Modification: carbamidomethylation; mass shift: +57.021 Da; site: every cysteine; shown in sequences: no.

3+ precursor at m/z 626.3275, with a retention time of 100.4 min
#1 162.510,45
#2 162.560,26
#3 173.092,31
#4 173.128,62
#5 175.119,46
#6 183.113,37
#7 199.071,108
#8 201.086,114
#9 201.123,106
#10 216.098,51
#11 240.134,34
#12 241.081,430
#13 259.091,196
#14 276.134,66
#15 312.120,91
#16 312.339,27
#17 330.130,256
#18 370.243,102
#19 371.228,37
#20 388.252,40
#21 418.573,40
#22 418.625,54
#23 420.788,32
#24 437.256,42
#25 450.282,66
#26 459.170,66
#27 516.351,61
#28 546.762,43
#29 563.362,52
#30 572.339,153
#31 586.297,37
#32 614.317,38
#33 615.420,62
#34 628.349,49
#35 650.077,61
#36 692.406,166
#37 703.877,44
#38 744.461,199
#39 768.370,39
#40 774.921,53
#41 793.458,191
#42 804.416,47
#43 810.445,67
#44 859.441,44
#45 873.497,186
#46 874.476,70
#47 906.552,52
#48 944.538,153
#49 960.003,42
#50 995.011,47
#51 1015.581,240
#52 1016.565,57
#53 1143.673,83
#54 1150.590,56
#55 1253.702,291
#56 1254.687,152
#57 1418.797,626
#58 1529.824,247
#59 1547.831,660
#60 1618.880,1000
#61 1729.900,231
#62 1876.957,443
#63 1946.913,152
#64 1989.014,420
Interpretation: (ac)-SEAEFQKAAEEVKQLK (prob. 99%)
Monoisotopic mass: 1875.9578 Da
Matched intensity: 68%
Cleavages seen: 12 of 15
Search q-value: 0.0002
From protein: Acyl-CoA-binding protein (dbi, E9RJY0)
Residues: 2-17
Precursor neutral mass: 1875.961 Da
Peak labels:
#1 162.510,45 "?"
#2 162.560,26 "?"
#3 173.092,31 "internal EA-CO"
#4 173.128,62 "?"
#5 175.119,46 "?"
#6 183.113,37 "?"
#7 199.071,108 "?"
#8 201.086,114 "internal EA"
#9 201.123,106 "?"
#10 216.098,51 "?"
#11 240.134,34 "?"
#12 241.081,430 "b2-H2O"
#13 259.091,196 "b2"
#14 276.134,66 "internal FQ"
#15 312.120,91 "b3-H2O"
#16 312.339,27 "?"
#17 330.130,256 "b3"
#18 370.243,102 "y3-H2O"
#19 371.228,37 "y3-NH3"
#20 388.252,40 "y3"
#21 418.573,40 "?"
#22 418.625,54 "?"
#23 420.788,32 "?"
#24 437.256,42 "y7++"
#25 450.282,66 "?"
#26 459.170,66 "b4"
#27 516.351,61 "y4"
#28 546.762,43 "?"
#29 563.362,52 "?"
#30 572.339,153 "y10++"
#31 586.297,37 "?"
#32 614.317,38 "?"
#33 615.420,62 "y5"
#34 628.349,49 "?"
#35 650.077,61 "?"
#36 692.406,166 "?"
#37 703.877,44 "?"
#38 744.461,199 "y6"
#39 768.370,39 "?"
#40 774.921,53 "?"
#41 793.458,191 "?"
#42 804.416,47 "?"
#43 810.445,67 "?"
#44 859.441,44 "?"
#45 873.497,186 "y7"
#46 874.476,70 "y15++"
#47 906.552,52 "?"
#48 944.538,153 "y8"
#49 960.003,42 "?"
#50 995.011,47 "?"
#51 1015.581,240 "y9"
#52 1016.565,57 "?"
#53 1143.673,83 "y10"
#54 1150.590,56 "?"
#55 1253.702,291 "?"
#56 1254.687,152 "y11-NH3"
#57 1418.797,626 "y12"
#58 1529.824,247 "y13-H2O"
#59 1547.831,660 "y13"
#60 1618.880,1000 "y14"
#61 1729.900,231 "y15-H2O"
#62 1876.957,443 "precursor"
#63 1946.913,152 "?"
#64 1989.014,420 "?"

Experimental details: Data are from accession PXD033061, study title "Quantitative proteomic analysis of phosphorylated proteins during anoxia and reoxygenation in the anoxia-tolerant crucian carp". Source organism: Carassius carassius. Protease: trypsin. Acquisition was done on Q Exactive.